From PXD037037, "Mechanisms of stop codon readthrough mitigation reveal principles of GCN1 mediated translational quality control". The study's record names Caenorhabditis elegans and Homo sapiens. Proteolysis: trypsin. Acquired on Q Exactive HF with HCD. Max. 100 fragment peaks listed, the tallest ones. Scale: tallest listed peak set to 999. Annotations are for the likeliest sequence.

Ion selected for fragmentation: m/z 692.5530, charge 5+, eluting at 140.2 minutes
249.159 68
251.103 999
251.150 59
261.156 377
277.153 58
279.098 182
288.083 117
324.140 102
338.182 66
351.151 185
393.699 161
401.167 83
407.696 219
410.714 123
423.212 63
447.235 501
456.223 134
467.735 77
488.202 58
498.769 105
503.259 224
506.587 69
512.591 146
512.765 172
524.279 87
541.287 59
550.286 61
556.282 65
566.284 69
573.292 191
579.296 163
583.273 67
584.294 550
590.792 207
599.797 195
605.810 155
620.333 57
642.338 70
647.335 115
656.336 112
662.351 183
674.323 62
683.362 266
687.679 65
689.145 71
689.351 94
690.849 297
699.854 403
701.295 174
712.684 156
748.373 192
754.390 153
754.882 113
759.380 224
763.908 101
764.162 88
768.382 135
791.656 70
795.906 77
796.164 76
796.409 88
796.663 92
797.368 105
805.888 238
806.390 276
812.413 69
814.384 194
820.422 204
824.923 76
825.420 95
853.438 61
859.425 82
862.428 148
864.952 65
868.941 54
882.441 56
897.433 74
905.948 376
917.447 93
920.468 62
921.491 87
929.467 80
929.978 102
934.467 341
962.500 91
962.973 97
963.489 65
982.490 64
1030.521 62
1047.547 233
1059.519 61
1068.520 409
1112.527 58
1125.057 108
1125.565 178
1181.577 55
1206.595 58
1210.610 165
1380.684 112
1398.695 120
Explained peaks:
261.156: y3 +GGK
447.235: y4 +W
584.294: y5 +H
683.362: y6 +V
820.422: y7 +H
410.714: y7++
934.467: y8 +N
467.735: y8++
1047.547: y9 +L
524.279: y9++
1210.610: y10 +Y
605.810: y10++
662.351: y11++ +L
748.373: y13++ +GD
805.888: y14++ +D
862.428: y15++ +I
905.948: y16++ +S
687.679: y18+++ +HL
754.390: y20+++ +IS
812.413: y22+++ +SS
279.098: b2 +DY
701.295: b5 +EHR
351.151: b5++
814.384: b6 +L
407.696: b6++
456.223: b7++ +P
512.765: b8++ +L
556.282: b9++ +S
599.797: b10++ +S
656.336: b11++ +I
1398.695: b12 +S
699.854: b12++
768.382: b13++ +H
512.591: b13+++
824.923: b14++ +L
550.286: b14+++
579.296: b15+++ +S
982.490: b17++ +ID
1068.520: b19++ +GD
712.684: b19+++
1125.057: b20++ +L
1206.595: b21++ +Y
917.447: y8-NH3
1030.521: y9-NH3
897.433: y16-NH3++
590.792: b10-H2O++
647.335: b11-H2O++
1380.684: b12-H2O
690.849: b12-H2O++
759.380: b13-H2O++
1059.519: b19-H2O++
251.103: a2
689.145: precursor-NH3^5
249.159: int. LY-CO
251.150: int. HL
277.153: int. LY
288.083: int. DGD
338.182: int. ISH
401.167: int. IDGD
423.212: int. EHR
689.351: precursor-NH3^5 isotope
806.390: y14++ isotope
825.420: b14++ isotope
1125.565: b20++ isotope
Peptide call: DYEHRLPLSSISHLSIDGDLYLNHVHWGGK - confident, 99%
Modifications: none
Calculated monoisotopic mass: 3457.7167 Da
Mass error: +3.4 ppm
Intensity explained: 79%
Bonds covered: 23 of 29
From protein: 32 kDa beta-galactoside-binding lectin (lec-1, P36573)
Location: 117-146
Protein's organism: Caenorhabditis elegans
Measured neutral mass: 3457.729 Da